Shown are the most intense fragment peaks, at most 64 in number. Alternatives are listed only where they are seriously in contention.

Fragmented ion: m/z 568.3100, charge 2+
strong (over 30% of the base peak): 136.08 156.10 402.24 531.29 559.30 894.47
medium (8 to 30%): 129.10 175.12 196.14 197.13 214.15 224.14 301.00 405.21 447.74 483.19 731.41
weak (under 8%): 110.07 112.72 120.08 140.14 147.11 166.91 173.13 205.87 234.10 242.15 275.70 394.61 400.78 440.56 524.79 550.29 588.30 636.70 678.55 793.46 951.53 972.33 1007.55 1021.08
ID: QLYK[Lactyl]EGGLR (confidence 90%)
Mods: lactylation on K4; Formula: C50H82N14O16; Calculated monoisotopic mass: 1134.6033 Da; Share of listed intensity explained: 66%; Bond coverage: 6 of 8; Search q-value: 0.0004
Interpreted peaks: immonium Y (136.08) | y1 (175.12) | a2 (214.15) | b2-18 (224.14) | b2 (242.15) | y4 (402.24) | b3 (405.21) | y7(2+) (447.74) | y5 (531.29) | precursor-18(2+) (559.30) | b4-17 (588.30) | y6 (731.41) | y7 (894.47) | y8 (1007.55)

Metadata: Species sampled: Frankliniella sp. BIOUG14947-G11. Sample details: material: whole insect; extract: anti-lactyllysine immunoaffinity enrichment. Proteolysis was carried out with trypsin. Data were collected with HCD fragmentation on Q Exactive HF.